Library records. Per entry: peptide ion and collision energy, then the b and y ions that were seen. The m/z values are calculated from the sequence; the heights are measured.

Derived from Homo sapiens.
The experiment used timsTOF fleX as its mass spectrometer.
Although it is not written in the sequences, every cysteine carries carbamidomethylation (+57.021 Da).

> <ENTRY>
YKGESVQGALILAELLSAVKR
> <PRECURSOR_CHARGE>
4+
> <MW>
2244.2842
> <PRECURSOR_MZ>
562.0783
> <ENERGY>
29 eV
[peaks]
> 849.410 61 <b8>
> 915.562 52 <y8>
> 920.447 75 <b9>
> 986.599 100 <y9>
> 1033.531 17 <b10>
> 1099.683 39 <y10>
> 1146.615 46 <b11>

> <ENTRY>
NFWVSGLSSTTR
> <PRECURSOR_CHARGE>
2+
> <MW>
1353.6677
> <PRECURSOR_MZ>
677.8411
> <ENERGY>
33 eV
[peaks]
> 448.198 100 <b3>
> 691.320 41 <b6>
> 808.416 18 <y8>
> 891.436 42 <b8>
> 907.484 20 <y9>
> 1079.516 83 <b10>
> 1093.564 38 <y10>

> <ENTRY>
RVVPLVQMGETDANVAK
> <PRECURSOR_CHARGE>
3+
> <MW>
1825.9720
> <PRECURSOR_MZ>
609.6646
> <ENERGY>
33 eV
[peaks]
> 792.509 16 <b7>
> 847.416 100 <y8>
> 904.437 35 <y9>
> 923.549 14 <b8>
> 980.571 57 <b9>
> 1035.478 54 <y10>

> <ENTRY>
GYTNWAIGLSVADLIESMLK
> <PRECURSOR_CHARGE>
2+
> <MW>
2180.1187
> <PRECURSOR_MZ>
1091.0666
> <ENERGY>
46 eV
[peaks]
> 806.383 71 <b7>
> 948.507 82 <y8>
> 976.489 61 <b9>
> 1019.544 100 <y9>
> 1063.521 81 <b10>
> 1118.613 79 <y10>
> 1205.645 16 <y11>

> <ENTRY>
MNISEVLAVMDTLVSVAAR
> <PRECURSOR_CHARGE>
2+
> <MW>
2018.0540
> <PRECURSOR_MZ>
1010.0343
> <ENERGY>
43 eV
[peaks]
> 674.318 16 <b6>
> 858.439 59 <b8>
> 931.521 100 <y9>
> 957.507 57 <b9>
> 1062.561 80 <y10>
> 1088.548 89 <b10>
> 1232.667 14 <y12>

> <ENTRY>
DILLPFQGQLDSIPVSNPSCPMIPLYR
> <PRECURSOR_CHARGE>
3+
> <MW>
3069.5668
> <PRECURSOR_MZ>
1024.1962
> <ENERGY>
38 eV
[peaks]
> 552.339 70 <b5>
> 815.908 76 <y14^2+>
> 827.466 29 <b7>
> 872.450 79 <y15^2+>
> 884.488 14 <b8>
> 889.496 29 <y7>
> 915.966 14 <y16^2+>
> 973.479 47 <y17^2+>
> 1012.546 56 <b9>
> 1030.021 71 <y18^2+>
> 1049.527 69 <y8>
> 1125.630 34 <b10>
> 1136.559 33 <y9>
> 1186.590 49 <y21^2+>
> 1233.612 100 <y10>
> 1240.657 46 <b11>

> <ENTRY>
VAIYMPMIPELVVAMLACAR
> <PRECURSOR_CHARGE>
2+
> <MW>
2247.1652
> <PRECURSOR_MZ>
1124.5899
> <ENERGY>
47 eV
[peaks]
> 891.454 100 <y8>
> 919.478 58 <b8>
> 990.522 32 <y9>
> 1016.531 45 <b9>
> 1103.606 44 <y10>

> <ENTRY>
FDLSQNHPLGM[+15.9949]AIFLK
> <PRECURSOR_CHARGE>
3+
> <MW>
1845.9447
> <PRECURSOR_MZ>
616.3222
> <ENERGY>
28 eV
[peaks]
> 628.790 50 <b11^2+>
> 794.385 69 <b14^2+>
> 850.445 44 <y15^2+>
> 850.927 72 <b15^2+>
> 908.527 21 <y8>
> 1005.580 100 <y9>

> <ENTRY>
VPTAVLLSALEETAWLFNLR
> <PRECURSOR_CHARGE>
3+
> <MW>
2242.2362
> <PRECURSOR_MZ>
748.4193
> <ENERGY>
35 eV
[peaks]
> 848.478 51 <y6>
> 852.519 13 <b9>
> 919.515 59 <y7>
> 965.603 23 <b10>
> 1020.562 100 <y8>
> 1094.646 23 <b11>
> 1149.605 33 <y9>

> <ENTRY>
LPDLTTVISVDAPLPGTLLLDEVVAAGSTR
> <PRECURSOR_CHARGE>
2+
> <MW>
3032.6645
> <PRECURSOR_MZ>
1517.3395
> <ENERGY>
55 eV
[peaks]
> 853.503 25 <b8>
> 889.474 36 <y9>
> 940.535 100 <b9>
> 1039.603 76 <b10>
> 1154.630 45 <b11>

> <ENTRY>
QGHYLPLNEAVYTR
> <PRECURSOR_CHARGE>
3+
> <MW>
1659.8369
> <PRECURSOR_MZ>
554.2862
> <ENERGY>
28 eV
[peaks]
> 611.814 34 <b11^2+>
> 743.870 100 <b13^2+>
> 852.421 89 <y7>
> 923.473 50 <b8>
> 965.505 21 <y8>
> 1052.516 19 <b9>